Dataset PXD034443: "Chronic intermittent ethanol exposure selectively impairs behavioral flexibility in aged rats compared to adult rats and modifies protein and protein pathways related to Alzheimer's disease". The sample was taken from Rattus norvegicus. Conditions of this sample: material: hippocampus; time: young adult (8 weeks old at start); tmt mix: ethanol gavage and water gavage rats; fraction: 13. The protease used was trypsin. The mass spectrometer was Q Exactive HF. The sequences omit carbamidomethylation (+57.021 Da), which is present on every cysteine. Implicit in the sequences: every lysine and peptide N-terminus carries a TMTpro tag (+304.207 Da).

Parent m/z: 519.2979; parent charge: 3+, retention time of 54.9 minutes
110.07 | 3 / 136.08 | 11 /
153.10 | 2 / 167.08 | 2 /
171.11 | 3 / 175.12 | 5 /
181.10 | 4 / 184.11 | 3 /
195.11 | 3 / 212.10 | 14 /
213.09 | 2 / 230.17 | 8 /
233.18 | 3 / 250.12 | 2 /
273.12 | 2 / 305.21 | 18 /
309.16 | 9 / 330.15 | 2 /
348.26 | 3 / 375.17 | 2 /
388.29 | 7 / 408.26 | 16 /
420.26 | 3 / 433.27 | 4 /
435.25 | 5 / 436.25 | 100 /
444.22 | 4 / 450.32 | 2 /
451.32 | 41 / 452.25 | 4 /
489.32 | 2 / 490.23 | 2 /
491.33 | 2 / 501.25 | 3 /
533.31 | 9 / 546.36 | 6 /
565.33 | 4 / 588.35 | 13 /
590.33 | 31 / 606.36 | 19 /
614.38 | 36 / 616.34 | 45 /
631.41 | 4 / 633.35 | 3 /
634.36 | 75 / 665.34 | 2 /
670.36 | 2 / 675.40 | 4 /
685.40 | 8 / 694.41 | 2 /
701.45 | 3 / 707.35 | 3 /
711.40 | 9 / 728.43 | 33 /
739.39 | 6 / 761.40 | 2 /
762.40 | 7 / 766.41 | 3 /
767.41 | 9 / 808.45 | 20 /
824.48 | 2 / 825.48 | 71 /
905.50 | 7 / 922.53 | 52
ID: MPTPPNYK (firm)
Mods: only the fixed ones | Chemical formula: C59[13C]14H116N12[15N]4O18S | Precursor error: -0.4 ppm | Bond coverage: 7 of 7 | Species: Rattus norvegicus
Explained peaks: 451.32 is y1, 614.38 is y2, 728.43 is y3, 825.48 is y4, 922.53 is y5, 436.25 is b1, 533.31 is b2, 634.36 is b3, 711.40 is y3-NH3, 808.45 is y4-NH3, 905.50 is y5-NH3, 616.34 is b3-H2O, 408.26 is a1, 606.36 is a3, 184.11 is internal-PN-CO, 195.11 is internal-PP, 212.10 is internal-PN, 309.16 is internal-PPN, 375.17 is internal-PNY, 136.08 is Y immonium, 305.21 is tag ion